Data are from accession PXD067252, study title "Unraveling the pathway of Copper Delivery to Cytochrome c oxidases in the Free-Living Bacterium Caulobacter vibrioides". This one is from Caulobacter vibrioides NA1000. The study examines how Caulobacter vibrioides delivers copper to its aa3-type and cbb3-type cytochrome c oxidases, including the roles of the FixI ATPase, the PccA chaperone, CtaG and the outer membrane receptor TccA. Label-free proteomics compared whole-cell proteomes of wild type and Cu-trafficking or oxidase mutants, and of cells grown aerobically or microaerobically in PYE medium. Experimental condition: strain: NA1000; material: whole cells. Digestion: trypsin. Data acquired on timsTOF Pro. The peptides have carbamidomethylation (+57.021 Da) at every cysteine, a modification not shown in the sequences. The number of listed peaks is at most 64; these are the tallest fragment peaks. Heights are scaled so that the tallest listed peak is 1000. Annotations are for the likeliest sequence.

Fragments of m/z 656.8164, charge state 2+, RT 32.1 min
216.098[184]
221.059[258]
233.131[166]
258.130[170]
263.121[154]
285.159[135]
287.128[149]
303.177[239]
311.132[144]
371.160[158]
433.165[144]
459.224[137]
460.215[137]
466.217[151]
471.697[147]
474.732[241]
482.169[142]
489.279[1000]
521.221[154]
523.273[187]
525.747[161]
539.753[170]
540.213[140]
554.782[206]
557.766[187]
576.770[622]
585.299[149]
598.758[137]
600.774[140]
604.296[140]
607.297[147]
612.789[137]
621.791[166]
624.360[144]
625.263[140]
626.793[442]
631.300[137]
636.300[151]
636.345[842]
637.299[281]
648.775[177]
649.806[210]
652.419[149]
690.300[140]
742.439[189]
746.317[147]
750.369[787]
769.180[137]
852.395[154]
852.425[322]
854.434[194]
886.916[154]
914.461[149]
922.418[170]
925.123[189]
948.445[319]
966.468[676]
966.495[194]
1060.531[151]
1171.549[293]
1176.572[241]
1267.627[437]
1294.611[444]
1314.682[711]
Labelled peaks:
* 303.177 = y2 +QR
* 489.279 = y4 +SV
* 636.345 = y5 +F
* 852.425 = y7 +TD
* 966.468 = y8 +N
* 948.445 = y8-H2O
* 474.732 = y8-H2O++
* 576.770 = y10-H2O++
* 612.789 = y11-NH3++
Assignment: AAGFNTDFSVQR
Reliability: 90%
PTMs: none | Precursor error: -1.9 ppm | Explained intensity: 28% | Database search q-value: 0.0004 | Stretches of unproven order: A1-F4, T6-D7, S9-V10, Q11-R12